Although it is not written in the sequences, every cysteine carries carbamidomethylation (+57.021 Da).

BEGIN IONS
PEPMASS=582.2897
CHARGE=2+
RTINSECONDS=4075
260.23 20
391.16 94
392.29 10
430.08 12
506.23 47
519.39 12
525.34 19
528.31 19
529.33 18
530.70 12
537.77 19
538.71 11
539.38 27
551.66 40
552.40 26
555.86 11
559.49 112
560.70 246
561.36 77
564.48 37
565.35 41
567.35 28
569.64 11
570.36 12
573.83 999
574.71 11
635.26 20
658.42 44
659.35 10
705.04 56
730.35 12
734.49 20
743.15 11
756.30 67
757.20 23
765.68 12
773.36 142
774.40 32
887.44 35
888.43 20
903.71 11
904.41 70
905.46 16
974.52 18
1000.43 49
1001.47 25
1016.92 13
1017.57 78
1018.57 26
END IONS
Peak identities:
  260.23 y2+
  391.16 y3+
  506.23 y4+
  635.26 y5+
  658.42 b5+
  773.36 b6+
  904.41 b7+
  1017.57 b8+
  756.30 b6-NH3+
  887.44 b7-NH3+
  1000.43 b8-NH3+
  392.29 y3+ iso1
  659.35 b5+ iso1
  757.20 b6-NH3+ iso1
  774.40 b6+ iso1
  888.43 b7-NH3+ iso1
  905.46 b7+ iso1
  1001.47 b8-NH3+ iso1
  1018.57 b8+ iso1
ID: (+43.01)-RTEVEDMLK (confidence 75%)
Neutral mass: 1162.565 Da

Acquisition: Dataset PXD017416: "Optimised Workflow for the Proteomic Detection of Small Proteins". Source organism: Bacillus subtilis subsp. subtilis str. 168. The sample: strain: 168 trp+; material: cells; extract: Lys-C digest; method: LTQ Orbitrap Elite, CID. Fragmentation | CID. Low-resolution MS/MS; allow 0.5 m/z on fragment masses.